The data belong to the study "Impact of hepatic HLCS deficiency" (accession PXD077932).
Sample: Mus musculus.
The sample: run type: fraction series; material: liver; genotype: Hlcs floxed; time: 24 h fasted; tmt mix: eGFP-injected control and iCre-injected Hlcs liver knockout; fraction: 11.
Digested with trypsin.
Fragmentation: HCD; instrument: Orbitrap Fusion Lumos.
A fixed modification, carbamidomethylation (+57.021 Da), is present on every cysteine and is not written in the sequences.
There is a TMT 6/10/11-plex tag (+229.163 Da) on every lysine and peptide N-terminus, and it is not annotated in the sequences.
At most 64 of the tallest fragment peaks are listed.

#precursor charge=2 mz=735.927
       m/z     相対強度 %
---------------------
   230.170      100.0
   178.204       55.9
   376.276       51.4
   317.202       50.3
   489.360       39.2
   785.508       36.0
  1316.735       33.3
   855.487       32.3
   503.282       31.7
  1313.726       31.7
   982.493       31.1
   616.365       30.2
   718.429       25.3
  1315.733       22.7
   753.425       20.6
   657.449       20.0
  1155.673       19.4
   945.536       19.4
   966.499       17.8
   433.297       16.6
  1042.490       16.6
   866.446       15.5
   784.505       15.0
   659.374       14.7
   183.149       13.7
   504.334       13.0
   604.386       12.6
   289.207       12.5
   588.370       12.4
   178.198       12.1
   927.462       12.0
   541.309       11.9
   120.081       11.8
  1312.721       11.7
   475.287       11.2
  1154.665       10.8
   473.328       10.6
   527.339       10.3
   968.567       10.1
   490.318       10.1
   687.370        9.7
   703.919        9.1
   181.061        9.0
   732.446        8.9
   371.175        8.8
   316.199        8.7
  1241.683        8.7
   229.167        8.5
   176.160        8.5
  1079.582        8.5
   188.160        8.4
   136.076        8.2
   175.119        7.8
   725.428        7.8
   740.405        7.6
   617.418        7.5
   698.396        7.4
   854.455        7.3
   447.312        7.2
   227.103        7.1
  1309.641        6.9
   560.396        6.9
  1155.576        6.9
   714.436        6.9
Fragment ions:
y1 +K: 376.276
y2 +L: 489.360
y3 +D: 604.386
y4 +N: 718.429
y5 +H: 855.487
y6 +L: 968.567
b1 +S: 317.202
b2 +W: 503.282
b3 +L: 616.365
b4 +H: 753.425
b6 +ND: 982.493
a1: 289.207
a2: 475.287
a3: 588.370
a4: 725.428
whole tag: 230.170
Rank 1: SWLHNDLK (secure, 99%)
Elemental formula: C62[13C]8H109N15[15N]2O17 | Theoretical neutral mass: 1469.8396 Da | Share of listed intensity explained: 43% | Bonds covered: 7 of 7 | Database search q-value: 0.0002 | Measured neutral mass: 1469.839 Da | Residues whose order the peaks leave open: none
Apparently also in the isolation window: SPICPALAGK [z=2] - y2 433.297, y3 504.334, b3 527.339, y4 617.418, b4 687.370, y6 785.508, y7 945.536, y9 1155.673